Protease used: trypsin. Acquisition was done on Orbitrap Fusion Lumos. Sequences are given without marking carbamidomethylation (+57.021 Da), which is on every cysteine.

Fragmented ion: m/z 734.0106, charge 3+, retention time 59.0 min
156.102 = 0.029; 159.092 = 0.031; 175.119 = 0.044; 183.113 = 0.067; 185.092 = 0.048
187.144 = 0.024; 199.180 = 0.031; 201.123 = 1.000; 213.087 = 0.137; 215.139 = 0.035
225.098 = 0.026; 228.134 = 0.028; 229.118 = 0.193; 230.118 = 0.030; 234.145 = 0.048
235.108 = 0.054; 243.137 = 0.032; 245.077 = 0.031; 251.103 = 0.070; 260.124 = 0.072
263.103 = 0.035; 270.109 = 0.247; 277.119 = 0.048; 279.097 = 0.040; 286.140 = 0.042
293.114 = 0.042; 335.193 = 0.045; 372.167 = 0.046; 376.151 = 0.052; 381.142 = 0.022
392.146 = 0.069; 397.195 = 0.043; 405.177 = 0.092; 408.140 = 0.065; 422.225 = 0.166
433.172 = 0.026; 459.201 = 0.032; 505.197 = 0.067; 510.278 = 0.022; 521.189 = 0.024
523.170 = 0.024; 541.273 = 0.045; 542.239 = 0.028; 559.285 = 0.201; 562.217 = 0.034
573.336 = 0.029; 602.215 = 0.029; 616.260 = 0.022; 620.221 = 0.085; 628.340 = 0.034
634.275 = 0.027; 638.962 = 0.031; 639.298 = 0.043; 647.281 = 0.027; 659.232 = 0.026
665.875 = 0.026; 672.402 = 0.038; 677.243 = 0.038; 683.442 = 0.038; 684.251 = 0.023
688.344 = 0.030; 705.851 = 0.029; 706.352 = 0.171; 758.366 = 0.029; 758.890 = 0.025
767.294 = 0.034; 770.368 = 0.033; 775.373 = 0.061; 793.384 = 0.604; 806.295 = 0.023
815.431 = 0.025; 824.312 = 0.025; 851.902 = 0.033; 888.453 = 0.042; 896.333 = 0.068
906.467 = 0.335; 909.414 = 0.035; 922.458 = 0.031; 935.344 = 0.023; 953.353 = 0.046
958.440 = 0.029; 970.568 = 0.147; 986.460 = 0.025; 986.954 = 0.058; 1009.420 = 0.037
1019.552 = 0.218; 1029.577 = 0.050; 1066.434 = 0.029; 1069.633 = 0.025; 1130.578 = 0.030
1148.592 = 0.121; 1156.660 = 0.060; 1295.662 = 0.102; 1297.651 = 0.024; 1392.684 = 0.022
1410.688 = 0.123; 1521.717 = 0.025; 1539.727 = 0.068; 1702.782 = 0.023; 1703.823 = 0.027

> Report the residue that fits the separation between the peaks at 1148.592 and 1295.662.
Delta = 147.070; match: phenylalanine (F) (residue mass 147.068).

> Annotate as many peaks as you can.
y2 (234.145); y3 (335.193); y4 (422.225); y5 (559.285); y6 (706.352); y7 (793.384); y7^2 (397.195); y8 (906.467); y9 (1019.552); y9^2 (510.278); y10 (1148.592); y11 (1295.662); y12 (1410.688); y12^2 (705.851); y13 (1539.727); y13^2 (770.368); y14 (1702.782); y14^2 (851.902); y15^2 (909.414); y16^3 (638.962); y17^2 (986.460); b2 (229.118); b3 (286.140); y5-18 (541.273); y6-18 (688.344); y7-18 (775.373); y8-18 (888.453); y10-18 (1130.578); y12-18 (1392.684); y13-18 (1521.717); a2 (201.123); int. PD-28 (185.092); int. PD (213.087); int. HS (225.098); int. SF (235.108); int. ED (245.077); int. DY-28 (251.103); int. DF (263.103); int. GPD (270.109); int. FE (277.119); int. DY (279.097); int. YE (293.114); int. SFH (372.167); int. PDY (376.151); int. EDF (392.146); int. DYE (408.140); int. GPDY (433.172); int. SFHS (459.201); int. EDFE (521.189); int. DYED (523.170); int. PDYED (620.221); y16^3+i (639.298); y17^2+i (986.954)

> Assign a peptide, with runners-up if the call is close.
1) DLGPDYEDFELISFHSTSK (prob. 99%)
Likely interfering peptide: ALQSVGQIVGEVLR, charge 2, m/z 734.93; its peaks: y1 (175.119); y5 (573.336); y6 (672.402); y9 (970.568); y10 (1069.633)